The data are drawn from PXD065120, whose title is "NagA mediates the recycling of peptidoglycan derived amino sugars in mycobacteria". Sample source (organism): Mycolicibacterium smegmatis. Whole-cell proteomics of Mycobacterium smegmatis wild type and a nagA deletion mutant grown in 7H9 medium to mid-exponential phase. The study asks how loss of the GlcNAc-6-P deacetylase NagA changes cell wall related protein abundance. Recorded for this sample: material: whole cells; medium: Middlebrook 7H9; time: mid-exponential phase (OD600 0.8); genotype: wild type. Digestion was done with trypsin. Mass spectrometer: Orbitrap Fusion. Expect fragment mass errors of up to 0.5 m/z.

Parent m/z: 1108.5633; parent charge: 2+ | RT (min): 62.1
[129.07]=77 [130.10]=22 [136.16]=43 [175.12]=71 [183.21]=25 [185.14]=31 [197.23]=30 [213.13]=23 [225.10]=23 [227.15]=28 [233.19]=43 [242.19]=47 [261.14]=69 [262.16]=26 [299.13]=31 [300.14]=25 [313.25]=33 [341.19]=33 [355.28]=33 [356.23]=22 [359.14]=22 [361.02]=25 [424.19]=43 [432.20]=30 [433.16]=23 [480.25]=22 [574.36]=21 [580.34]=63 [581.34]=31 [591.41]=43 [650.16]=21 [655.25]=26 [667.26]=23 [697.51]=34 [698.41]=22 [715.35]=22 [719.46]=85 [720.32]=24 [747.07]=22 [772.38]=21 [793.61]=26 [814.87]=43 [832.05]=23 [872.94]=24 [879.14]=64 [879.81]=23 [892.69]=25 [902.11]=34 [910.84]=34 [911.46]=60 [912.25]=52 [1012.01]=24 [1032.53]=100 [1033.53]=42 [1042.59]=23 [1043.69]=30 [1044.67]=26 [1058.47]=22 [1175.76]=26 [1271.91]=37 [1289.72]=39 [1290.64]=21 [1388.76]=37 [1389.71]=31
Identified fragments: y1 +R (175.12); y5 (591.41); y6 +Q (719.46); y9 +PTD (1032.53); y11 +QE (1289.72); y12 +V (1388.76); y16 2+ (902.11); b2 +LQ (242.19); b3 +A (313.25); b7 (715.35); y5-NH3 (574.36); b2-NH3 (225.10); immonium Y (136.16); y6 M+1 (720.32); y9 M+1 (1033.53); y11 M+1 (1290.64); y12 M+1 (1389.71)
ID: LQATTAEIVQEPTDQPYGVR (confident, 99%)
Modified residues: none
Calculated monoisotopic mass: 2215.1121 Da
Precursor error: -0.0 ppm
Matched intensity: 32%
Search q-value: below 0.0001
Source protein: Lyase (MSMEG_0212, A0QNY9)
Species: Mycolicibacterium smegmatis
Precursor neutral mass: 2215.112 Da